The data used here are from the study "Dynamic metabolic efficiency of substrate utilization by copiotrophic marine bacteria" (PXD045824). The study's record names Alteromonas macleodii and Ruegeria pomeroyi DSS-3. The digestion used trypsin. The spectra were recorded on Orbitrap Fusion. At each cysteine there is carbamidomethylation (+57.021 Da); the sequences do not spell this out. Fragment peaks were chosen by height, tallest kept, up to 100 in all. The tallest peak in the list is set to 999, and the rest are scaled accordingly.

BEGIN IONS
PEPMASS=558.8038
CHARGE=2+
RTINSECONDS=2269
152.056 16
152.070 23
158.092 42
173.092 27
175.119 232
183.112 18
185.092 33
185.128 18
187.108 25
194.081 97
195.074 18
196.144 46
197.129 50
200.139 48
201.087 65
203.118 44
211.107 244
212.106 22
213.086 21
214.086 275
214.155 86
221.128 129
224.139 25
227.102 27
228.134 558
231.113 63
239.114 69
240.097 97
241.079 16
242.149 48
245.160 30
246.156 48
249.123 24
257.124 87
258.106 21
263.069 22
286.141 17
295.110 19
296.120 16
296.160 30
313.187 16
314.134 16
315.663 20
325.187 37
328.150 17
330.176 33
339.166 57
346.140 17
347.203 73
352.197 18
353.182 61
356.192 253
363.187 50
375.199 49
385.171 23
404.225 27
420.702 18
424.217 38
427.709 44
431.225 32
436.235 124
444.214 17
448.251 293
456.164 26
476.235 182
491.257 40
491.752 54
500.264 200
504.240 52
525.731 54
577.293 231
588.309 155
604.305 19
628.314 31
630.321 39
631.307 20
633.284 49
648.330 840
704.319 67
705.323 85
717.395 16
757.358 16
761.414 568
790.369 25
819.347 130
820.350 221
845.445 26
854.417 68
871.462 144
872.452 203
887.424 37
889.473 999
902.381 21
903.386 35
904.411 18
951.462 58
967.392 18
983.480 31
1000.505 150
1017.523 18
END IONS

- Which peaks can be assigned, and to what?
  y1-NH3 (158.092), int TA (173.092), y1 (175.119), int IA (185.128), a2 (200.139), int AE (201.087), b2-NH3 (211.107), int QI-CO (214.155), b2 (228.134), int QI (242.149), y2 (246.156), int QQ (257.124), int QIA (313.187), y6-H2O++ (315.663), y3-NH3 (330.176), b3-NH3 (339.166), y3 (347.203), b3 (356.192), y4-NH3 (431.225), y8-H2O++ (436.235), y4 (448.251), y9-H2O++ (500.264), y5 (577.293), y6-H2O (630.321), y6-NH3 (631.307), y6 (648.330), y7 (761.414), b8-NH3 (854.417), y8-NH3 (872.452), y8 (889.473), y9-NH3 (1000.505), y9 (1017.523)

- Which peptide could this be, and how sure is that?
  VQQIAETTAR [firm]
Looks chimeric with: FM[Oxidation]DAEEAER (2+), giving b2 (295.110), y3 (375.199), y4 (504.240), y5 (633.284), y6 (704.319), y7 (819.347)